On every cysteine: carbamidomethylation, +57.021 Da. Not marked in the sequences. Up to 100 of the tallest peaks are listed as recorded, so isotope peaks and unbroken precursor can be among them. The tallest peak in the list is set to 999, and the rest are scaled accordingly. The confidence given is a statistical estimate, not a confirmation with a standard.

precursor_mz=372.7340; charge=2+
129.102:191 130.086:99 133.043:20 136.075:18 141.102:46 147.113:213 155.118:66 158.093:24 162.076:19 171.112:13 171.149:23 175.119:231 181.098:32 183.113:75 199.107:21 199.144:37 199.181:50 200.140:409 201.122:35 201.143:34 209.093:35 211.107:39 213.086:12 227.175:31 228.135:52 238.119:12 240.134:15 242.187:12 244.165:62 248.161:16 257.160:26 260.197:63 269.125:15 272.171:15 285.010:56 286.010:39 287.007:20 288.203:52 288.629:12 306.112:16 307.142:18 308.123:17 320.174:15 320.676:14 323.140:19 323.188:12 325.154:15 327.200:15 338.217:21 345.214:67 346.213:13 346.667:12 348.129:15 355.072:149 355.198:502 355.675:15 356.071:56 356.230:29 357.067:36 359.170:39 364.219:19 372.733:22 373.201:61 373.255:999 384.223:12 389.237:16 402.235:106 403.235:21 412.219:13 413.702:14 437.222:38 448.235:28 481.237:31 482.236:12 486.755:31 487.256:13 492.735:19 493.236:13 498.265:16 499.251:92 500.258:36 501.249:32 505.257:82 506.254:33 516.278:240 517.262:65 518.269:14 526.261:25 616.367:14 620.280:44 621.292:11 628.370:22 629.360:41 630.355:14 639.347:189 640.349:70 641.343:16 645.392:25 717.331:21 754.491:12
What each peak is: y(1) +K at 147.113, y(2) +L at 260.197, y(6) at 616.367, b(2) +KA at 200.140, b(3) +G at 257.160, y(1)-H2O at 129.102, y(1)-NH3 at 130.086, y(2)-H2O at 242.187, b(2)-NH3 at 183.113, b(3)-NH3 at 240.134, precursor-NH3++ at 364.219, precursor++ at 372.733, b(2) iso1 at 201.143
What it could be:
  KAGLDLK (0.65)
  VAKGELK (0.10)
Neutral mass: 743.453 Da
Likely interfering peptide: NINGPTK (2+, m/z 372.21): b(2) at 228.135, y(2) at 248.161, y(3) at 345.214, y(4) at 402.235, y(5) at 516.278, y(6) at 629.360

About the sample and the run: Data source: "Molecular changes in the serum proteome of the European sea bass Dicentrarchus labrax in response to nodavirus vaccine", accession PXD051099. In terms of species, the sample is from Dicentrarchus labrax. Sample conditions: material: blood serum. The enzyme used for digestion was trypsin. Which instrument? Orbitrap Exploris 480.